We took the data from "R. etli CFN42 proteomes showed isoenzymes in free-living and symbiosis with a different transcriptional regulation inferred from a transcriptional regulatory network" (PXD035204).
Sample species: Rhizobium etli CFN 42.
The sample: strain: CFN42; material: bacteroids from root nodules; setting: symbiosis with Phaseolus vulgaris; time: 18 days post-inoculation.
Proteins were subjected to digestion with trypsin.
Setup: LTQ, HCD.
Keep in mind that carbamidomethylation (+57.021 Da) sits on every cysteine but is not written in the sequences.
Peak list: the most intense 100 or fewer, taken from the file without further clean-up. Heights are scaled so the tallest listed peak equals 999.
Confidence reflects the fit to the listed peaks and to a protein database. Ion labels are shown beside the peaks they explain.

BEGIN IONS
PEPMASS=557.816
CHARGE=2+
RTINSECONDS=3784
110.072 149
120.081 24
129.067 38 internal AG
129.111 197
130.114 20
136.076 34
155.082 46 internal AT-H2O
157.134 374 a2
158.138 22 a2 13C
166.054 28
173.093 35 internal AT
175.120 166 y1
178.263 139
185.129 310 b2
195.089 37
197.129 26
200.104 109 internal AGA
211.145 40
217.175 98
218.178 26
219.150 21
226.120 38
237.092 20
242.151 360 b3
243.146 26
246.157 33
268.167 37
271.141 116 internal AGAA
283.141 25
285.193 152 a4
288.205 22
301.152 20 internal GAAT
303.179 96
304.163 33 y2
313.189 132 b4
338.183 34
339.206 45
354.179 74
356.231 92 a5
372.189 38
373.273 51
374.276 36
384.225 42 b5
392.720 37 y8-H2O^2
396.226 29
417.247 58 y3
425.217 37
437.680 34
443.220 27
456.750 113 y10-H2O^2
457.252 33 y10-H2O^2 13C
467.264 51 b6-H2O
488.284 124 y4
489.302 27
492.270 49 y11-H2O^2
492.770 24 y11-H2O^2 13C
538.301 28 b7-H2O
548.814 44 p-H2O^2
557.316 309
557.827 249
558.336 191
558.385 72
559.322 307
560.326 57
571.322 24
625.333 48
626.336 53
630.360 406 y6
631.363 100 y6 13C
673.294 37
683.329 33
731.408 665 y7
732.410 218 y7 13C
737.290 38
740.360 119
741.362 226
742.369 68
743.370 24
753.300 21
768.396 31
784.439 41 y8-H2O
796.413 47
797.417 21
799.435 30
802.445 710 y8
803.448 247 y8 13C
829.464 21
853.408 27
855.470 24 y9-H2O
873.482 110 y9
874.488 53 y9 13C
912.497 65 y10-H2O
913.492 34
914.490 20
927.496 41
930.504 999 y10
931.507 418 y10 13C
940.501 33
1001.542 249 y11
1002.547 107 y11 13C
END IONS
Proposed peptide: LAGAATAAAIER
Confidence: near certain
Monoisotopic mass: 1113.6142 Da; Share of listed intensity explained: 65%; Protein match: ABC transporter, ATP-binding protein (RHE_CH04097, Q2K2U6); Protein positions: 110-121; Organism: Rhizobium etli; Stretches of unproven order: none